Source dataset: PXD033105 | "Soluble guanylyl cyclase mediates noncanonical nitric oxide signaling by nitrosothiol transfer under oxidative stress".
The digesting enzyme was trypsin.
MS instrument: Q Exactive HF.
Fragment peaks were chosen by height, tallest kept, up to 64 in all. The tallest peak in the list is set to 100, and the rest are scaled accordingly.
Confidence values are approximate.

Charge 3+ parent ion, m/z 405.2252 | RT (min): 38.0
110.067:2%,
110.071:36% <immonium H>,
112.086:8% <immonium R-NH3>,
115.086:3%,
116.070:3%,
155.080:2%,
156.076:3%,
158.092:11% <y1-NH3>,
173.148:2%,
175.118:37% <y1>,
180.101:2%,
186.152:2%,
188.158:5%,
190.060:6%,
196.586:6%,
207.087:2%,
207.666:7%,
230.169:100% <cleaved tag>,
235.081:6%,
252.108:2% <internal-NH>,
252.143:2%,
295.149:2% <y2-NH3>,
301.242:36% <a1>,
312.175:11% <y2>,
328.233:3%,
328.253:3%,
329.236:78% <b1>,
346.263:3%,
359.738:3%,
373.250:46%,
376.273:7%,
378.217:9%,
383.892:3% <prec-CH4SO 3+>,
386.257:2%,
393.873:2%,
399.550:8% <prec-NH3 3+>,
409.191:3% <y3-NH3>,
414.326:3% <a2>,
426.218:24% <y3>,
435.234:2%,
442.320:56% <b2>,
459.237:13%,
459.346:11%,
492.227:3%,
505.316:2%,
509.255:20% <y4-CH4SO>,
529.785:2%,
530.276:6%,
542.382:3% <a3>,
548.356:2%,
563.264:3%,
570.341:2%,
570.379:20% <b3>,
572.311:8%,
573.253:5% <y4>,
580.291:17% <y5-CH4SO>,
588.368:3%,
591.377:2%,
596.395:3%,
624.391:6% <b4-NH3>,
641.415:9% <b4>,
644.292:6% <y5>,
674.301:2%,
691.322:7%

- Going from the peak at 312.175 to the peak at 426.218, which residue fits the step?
  The observed gap, 114.043, agrees with the residue mass of asparagine (N), 114.043.

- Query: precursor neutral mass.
  The calculation (m/z − 1.00728) × 3 returns 1212.654 Da.

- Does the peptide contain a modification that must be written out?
  Yes, a TMT 6/10/11-plex tag on the N-terminus and oxidation on M5.

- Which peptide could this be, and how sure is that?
  [TMT6plex]-VIQAM[Oxidation]NHR
Estimated confidence: very strong

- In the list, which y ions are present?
  y1, y2, y3, y4 and y5.

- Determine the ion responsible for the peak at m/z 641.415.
  For m/z 641.415, the assignment is b4: the first 4 residues (VIQA), charge 1+.

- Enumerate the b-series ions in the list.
  b1, b2, b3 and b4.

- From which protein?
  DnaJ heat shock protein family (Hsp40) member C13 (Dnajc13, D4AFX7, Mus musculus), residues 2059 to 2066; it is shared, with other genes numbering 1.